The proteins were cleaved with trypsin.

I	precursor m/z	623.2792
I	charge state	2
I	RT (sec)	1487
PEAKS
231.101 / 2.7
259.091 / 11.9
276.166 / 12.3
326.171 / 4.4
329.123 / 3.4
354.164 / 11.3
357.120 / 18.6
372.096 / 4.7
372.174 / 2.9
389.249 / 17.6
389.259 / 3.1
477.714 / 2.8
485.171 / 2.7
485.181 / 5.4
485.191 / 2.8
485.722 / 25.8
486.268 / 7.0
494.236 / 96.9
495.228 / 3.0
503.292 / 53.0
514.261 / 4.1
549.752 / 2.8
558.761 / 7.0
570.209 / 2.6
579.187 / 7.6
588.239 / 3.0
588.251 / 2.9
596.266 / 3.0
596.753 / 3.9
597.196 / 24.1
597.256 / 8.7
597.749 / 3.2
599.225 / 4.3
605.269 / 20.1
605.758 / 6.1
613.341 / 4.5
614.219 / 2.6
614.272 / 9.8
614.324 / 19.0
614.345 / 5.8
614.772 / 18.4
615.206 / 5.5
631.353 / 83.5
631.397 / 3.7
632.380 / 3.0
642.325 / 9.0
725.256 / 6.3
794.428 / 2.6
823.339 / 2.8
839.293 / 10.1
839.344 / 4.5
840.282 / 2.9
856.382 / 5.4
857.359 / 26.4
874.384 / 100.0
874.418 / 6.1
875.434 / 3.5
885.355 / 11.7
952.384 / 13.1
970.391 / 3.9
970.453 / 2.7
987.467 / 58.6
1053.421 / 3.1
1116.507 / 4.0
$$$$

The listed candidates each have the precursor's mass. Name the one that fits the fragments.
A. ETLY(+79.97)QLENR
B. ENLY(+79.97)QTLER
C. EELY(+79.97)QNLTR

Candidate C.

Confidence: near certain
Annotated peaks:
ion	m/z
y6	874.384
y7++	494.236
y5	631.353
y7	987.467
y4	503.292
y6-NH3	857.359
y7-NH3++	485.722
b4-H2O	597.196
y5-NH3	614.324
int. LY(+79.97)	357.120
precursor-NH3++	614.772
y3	389.249
b7-H2O	952.384
y2	276.166
b2	259.091
b3-H2O	354.164
b6-H2O	839.293
precursor-H2O++	614.272
y8++	558.761
y4-NH3	486.268
b5-H2O	725.256
b4	615.206
int. LY(+79.97)Q	485.181
int. Y(+79.97)Q	372.096
y5-H2O	613.341
int. LY(+79.97)QN	599.225
y8	1116.507
b7	970.391
int. LY(+79.97)-CO	329.123
b8-H2O	1053.421
b3	372.174
b6-NH3	840.282
y8-H2O++	549.752
a2	231.101
int. ELY(+79.97)Q	614.219